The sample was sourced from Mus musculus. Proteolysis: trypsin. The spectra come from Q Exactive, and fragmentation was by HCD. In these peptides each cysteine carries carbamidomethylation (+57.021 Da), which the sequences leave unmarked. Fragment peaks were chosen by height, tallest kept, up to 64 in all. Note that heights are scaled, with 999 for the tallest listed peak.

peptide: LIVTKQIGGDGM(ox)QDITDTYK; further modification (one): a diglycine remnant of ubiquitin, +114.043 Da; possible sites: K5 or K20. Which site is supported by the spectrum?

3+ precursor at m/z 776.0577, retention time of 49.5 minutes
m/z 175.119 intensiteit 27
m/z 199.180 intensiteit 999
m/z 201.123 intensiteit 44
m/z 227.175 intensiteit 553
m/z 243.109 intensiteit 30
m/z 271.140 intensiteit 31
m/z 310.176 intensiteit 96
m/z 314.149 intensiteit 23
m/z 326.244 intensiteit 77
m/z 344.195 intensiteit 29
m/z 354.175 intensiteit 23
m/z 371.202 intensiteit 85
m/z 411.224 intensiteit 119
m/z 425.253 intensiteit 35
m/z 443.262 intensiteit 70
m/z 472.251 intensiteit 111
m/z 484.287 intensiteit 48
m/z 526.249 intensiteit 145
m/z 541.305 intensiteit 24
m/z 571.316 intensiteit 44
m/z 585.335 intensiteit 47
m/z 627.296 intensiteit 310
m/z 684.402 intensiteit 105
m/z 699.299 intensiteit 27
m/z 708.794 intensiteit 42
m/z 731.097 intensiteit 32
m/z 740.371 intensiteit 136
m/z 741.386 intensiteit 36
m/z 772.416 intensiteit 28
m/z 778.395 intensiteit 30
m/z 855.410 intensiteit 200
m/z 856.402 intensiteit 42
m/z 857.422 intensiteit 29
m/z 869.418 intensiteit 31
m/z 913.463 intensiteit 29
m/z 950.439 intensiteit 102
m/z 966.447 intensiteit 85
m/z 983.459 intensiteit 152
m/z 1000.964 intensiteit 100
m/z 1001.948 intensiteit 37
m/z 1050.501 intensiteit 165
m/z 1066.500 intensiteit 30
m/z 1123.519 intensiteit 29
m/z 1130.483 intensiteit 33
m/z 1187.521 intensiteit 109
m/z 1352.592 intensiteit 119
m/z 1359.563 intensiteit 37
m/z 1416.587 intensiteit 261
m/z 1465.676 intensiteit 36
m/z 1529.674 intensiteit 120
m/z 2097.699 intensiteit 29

K5 carries the modification: LIVTK(gg)QIGGDGM(ox)QDITDTYK. The observation of y_5+ at 627.296, y_7+ at 855.410 and y_8+ at 983.459 is consistent with K5 and inconsistent with K20.

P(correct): 0.99
Identified fragments: y_2+ at 310.176, y_3+ at 411.224, y_4+ at 526.249, y_5+ at 627.296, y_5++ at 314.149, y_6+ at 740.371, y_7+ at 855.410, y_8+ at 983.459, y_9+ at 1130.483, y_10+ at 1187.521, y_12+ at 1359.563, y_13+ at 1416.587, y_13++ at 708.794, y_14+ at 1529.674, y_16++ at 950.439, y_17++ at 1000.964, y_18++ at 1050.501, b_2+ at 227.175, b_3+ at 326.244, y_8-NH3+ at 966.447, y_9-CH4SO+ at 1066.500, y_10-CH4SO+ at 1123.519, y_13-CH4SO+ at 1352.592, y_14-CH4SO+ at 1465.676, a_2+ at 199.180, internal-VT at 201.123, internal-K(gg)Q at 371.202, internal-VTK(gg)-H2O at 425.253, internal-VTK(gg) at 443.262, internal-TK(gg)Q at 472.251, internal-K(gg)QI at 484.287, internal-K(gg)QIG at 541.305, internal-VTK(gg)Q at 571.316, internal-TK(gg)QI at 585.335